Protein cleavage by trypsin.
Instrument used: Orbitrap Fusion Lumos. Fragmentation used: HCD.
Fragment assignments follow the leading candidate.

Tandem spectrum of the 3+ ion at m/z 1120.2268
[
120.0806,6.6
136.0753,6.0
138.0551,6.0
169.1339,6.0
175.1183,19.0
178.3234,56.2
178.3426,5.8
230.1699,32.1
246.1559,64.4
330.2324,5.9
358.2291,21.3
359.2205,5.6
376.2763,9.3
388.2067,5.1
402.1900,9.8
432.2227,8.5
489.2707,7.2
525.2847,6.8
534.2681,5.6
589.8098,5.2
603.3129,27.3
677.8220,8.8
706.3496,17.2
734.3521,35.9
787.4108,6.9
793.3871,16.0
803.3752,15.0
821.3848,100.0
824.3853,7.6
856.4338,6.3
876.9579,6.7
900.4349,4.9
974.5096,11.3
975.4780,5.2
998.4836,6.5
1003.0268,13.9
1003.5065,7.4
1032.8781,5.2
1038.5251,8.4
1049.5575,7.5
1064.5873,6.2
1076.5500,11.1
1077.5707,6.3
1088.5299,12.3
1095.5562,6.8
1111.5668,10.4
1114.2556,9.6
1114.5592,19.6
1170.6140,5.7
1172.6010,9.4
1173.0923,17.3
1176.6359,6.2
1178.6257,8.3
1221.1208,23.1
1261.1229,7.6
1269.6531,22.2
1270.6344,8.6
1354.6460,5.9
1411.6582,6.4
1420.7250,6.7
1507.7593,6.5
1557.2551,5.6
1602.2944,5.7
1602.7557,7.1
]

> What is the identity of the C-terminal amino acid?
Arginine [R].

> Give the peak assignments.
175.1183: y1 +R
246.1559: y2 +A
432.2227: y4 +AD
1049.5575: y7 +K[TMT6plex]ME
525.2847: y7 2+
1178.6257: y8 +E
589.8098: y8 2+
1420.7250: y10 +IE
1507.7593: y11 +S
974.5096: y15 2+
1003.0268: y16 2+ +G
1038.5251: y17 2+ +A
1095.5562: y18 2+ +N
1172.6010: y20 2+ +PG
1221.1208: y21 2+ +P
1269.6531: y22 2+ +P
358.2291: b1 +[TMT6plex]-Q
489.2707: b2 +M
603.3129: b3 +N
734.3521: b4 +M
821.3848: b5 +S
1354.6460: b11
1411.6582: b12 +G
1557.2551: b25 2+
1261.1229: y22-NH3 2+
803.3752: b5-H2O
900.4349: b6-H2O
330.2324: a1
793.3871: a5
1114.5592: prec-NH3 3+
534.2681: internal-PPPGNA
230.1699: intact tag
1173.0923: y20 2+ 13C

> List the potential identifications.
  [TMT6plex]-QMNMSPPPGNAGPVIMSIEEK[TMT6plex]MEADAR [secure, 99%]

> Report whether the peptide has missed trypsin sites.
The missed-cleavage count is 1, with no cut after K21.

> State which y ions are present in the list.
y1, y2, y4, y7, y8, y10, y11, y15, y16, y17, y18, y20, y21 and y22.

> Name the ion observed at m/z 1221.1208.
The m/z 1221.1208 peak is y21 2+, meaning the last 21 residues (PPGNAGPVIMSIEEKMEADAR), charge 2+.